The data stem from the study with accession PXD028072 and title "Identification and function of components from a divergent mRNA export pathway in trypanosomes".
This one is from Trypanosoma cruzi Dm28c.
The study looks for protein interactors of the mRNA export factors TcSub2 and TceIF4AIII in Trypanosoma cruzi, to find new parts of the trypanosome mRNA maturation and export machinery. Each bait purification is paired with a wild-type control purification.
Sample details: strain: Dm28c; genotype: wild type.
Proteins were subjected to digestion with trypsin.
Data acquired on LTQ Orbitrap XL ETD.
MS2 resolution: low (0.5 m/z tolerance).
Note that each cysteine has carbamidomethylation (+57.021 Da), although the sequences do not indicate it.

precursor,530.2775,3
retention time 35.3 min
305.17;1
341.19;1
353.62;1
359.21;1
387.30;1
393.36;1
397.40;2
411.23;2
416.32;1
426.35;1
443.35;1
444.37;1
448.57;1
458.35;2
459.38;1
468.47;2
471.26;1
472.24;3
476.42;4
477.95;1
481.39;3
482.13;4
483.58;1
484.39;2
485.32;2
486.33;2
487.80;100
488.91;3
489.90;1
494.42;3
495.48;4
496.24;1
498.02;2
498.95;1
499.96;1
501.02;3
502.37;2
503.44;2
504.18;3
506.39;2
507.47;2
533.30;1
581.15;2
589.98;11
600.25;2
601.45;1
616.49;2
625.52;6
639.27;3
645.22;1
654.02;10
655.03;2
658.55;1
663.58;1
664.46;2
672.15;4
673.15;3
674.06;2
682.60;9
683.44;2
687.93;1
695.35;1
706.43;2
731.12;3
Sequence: AGPGGALNGTSPHLSPR
P(correct): 99%
Mods: none
Monoisotopic mass: 1587.8118 Da
Backbone bonds with an ion: 7 of 16
Taxon: Trypanosoma cruzi
Measured neutral mass: 1587.811 Da
Peaks accounted for: y15+++ = 487.80; y11++ = 589.98; y13++ = 654.02; y14++ = 682.60; y12++ = 625.52; y9++ = 476.42; y4+ = 472.24; y15++ = 731.12; b6+ = 411.23